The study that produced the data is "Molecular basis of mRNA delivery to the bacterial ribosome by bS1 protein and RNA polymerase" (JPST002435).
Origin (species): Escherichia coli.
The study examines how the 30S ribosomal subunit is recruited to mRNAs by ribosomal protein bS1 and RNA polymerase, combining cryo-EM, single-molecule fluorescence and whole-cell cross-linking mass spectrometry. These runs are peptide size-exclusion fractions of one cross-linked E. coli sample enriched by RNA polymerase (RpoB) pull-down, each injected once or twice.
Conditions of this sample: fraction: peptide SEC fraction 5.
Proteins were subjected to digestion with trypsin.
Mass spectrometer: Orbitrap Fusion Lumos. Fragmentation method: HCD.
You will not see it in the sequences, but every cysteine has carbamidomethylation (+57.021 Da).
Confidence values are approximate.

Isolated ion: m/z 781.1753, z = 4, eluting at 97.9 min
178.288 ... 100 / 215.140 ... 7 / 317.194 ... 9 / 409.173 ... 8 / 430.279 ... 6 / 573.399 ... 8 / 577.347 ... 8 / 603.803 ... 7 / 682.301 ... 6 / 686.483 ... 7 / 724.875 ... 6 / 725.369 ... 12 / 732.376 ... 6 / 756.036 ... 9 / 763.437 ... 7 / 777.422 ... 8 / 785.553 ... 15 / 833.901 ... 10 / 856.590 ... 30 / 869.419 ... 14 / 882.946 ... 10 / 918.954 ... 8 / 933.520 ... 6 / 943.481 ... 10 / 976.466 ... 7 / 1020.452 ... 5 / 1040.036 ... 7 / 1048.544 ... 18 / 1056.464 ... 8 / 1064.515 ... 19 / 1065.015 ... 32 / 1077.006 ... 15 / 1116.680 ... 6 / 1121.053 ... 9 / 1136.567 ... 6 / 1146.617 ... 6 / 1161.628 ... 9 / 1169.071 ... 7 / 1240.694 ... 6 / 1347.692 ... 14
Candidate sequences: {"HPLKDLDQQMIEW(+31.99)AVDSNIAVLVLLTK": "40%", "another sequence or form": "60%"}
Observed mass: 3120.672 Da
Annotation:
573.399 y5
603.803 b10++
686.483 y6
756.036 b19+++
785.553 y7
833.901 b13++
856.590 y8
869.419 b14++
918.954 b15++
976.466 b16++
1077.006 b18++
1169.071 b20++